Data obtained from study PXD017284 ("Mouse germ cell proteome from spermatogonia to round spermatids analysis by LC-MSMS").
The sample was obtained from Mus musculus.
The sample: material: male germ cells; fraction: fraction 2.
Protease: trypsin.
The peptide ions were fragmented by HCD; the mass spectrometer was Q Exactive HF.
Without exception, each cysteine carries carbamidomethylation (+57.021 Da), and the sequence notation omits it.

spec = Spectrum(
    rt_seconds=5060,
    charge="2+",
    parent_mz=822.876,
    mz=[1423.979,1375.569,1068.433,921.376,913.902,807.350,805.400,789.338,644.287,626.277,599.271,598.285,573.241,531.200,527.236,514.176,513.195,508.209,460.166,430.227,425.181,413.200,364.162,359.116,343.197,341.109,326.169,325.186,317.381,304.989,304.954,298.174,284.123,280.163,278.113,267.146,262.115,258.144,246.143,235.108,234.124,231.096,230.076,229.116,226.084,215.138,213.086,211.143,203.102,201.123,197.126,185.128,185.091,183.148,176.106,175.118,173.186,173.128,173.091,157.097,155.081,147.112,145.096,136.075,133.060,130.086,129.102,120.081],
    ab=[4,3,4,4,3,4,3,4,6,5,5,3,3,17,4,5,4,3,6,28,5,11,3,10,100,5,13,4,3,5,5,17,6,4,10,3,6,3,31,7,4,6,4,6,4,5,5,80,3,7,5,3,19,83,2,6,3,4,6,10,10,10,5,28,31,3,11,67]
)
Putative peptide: ATENDIYNFFSPLN (very strong)
Chemical formula: C75H105N17O25 | Backbone bonds with an ion: 8 of 13 | Neutral mass: 1643.737 Da
Matched peaks:
mz,ion
343.20,y3
183.15,int PL-CO
211.14,int PL
120.08,immonium F
133.06,y1
246.14,y2
430.23,y4
136.08,immonium Y
185.09,int SP
298.17,int SPL
531.20,b5
326.17,y3-NH3
413.20,y4-NH3
155.08,b2-H2O
278.11,int YN
359.12,int END
157.10,int SP-CO
235.11,int FS
173.09,b2
229.12,y2-NH3
460.17,int TEND
231.10,int TE
644.29,b6
284.12,b3-H2O
425.18,int YNF
341.11,int END-H2O
514.18,b5-NH3
145.10,a2
626.28,b6-H2O
213.09,int TE-H2O
325.19,y3-H2O
807.35,b7
230.08,int ND
789.34,b7-H2O
513.20,b5-H2O
280.16,int SPL-H2O
203.10,int TE-CO